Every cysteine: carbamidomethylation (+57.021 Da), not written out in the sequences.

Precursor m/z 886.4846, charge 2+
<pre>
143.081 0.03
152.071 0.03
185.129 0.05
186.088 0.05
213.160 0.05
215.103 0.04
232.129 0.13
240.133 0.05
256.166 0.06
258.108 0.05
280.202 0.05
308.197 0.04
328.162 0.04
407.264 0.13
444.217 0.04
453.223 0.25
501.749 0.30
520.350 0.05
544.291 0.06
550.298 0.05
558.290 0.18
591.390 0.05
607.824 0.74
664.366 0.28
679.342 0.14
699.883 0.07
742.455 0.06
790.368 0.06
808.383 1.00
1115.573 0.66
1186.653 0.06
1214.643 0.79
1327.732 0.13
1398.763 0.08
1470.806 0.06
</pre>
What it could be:
  HGLELEEPPLVLAAANV (firm, 99%)
Elemental formula: C80H130N20O25
Precursor mass error: +1.7 ppm
Share of listed intensity explained: 94%
Bonds covered: 10 of 16
Protein's organism: Mus musculus
Neutral mass: 1770.955 Da
Order taken from the database: H1-L5, N16-V17
Labelled peaks:
m/z 143.081: AA internal
m/z 185.129: LA internal
m/z 186.088: AN internal
m/z 213.160: LV internal
m/z 215.103: y2-NH3
m/z 232.129: y2
m/z 256.166: LAA internal
m/z 308.197: PPL internal
m/z 328.162: AAAN internal
m/z 407.264: PPLV internal
m/z 444.217: b8-H2O++
m/z 453.223: b8++
m/z 501.749: b9++
m/z 520.350: PPLVL internal
m/z 550.298: b5
m/z 558.290: b10++
m/z 591.390: PPLVLA internal
m/z 607.824: b11++
m/z 664.366: b12++
m/z 679.342: b6
m/z 699.883: b13++
m/z 790.368: b7-H2O
m/z 808.383: b7
m/z 1115.573: b10
m/z 1186.653: a11
m/z 1214.643: b11
m/z 1327.732: b12
m/z 1398.763: b13

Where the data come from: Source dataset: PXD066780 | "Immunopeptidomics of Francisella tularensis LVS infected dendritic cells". MHC-II (I-Ab) complexes were immunoprecipitated with Y-3P antibody, acid-eluted and cleaned by SCX and C18 solid-phase extraction. Bacterial pellets were lysed in SDC and digested with Lys-C/trypsin. Nano-LC C18 reversed phase with positive-mode HCD DDA on a Q Exactive. The analysis was done without digesting the sample with a protease. The peptides were measured on Q Exactive.